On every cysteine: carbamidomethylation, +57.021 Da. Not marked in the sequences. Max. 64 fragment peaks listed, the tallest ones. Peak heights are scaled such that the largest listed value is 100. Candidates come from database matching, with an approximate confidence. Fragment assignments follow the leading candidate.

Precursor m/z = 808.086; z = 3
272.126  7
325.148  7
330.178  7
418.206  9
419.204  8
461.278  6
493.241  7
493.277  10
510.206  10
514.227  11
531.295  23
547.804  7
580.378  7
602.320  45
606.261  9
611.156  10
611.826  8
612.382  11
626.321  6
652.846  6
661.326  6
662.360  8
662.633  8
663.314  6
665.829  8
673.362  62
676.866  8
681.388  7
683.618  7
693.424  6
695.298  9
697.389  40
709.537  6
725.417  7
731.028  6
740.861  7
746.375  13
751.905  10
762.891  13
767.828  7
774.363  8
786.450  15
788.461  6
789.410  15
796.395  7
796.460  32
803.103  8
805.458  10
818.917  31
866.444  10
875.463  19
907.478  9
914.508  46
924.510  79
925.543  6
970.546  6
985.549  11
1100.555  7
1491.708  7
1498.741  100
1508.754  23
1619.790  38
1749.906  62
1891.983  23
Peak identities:
y3 +NER: 418.206
y4 +L: 531.295
y5 +A: 602.320
y6 +A: 673.362
y7 +I: 786.450
y8 +Q: 914.508
y9 +A: 985.549
y9^2: 493.277
y10 +D: 1100.555
y12^2 +ET: 665.829
y14 +PA: 1498.741
b7: 697.389
b8 +V: 796.460
b9 +Q: 924.510
b15: 1508.754
b16^2 +Q: 818.917
b17 +I: 1749.906
b17^2: 875.463
b19 +AA: 1891.983
y14-H2O^2: 740.861
b9-NH3: 907.478
b13-H2O^2: 652.846
b15-NH3: 1491.708
b15-NH3^2: 746.375
b16-NH3: 1619.790
b17-H2O^2: 866.444
Ranked matches:
1. DTGKPVVVQPAETDAQIAALNER, probability 99%
Modified residues: none | Molecular formula: C103H172N30O37 | Backbone bonds with an ion: 12 of 22 | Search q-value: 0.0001 | Neutral mass: 2421.236 Da | Residues the ladder does not order: D1-V7, P10-A11, E12-T13, N21-R23

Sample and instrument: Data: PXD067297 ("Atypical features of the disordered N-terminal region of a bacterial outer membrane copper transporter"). Taxon: Caulobacter vibrioides NA1000. Sample details: strain: NA1000; medium: PYE. Proteins were digested with trypsin. Acquisition was done on timsTOF Pro.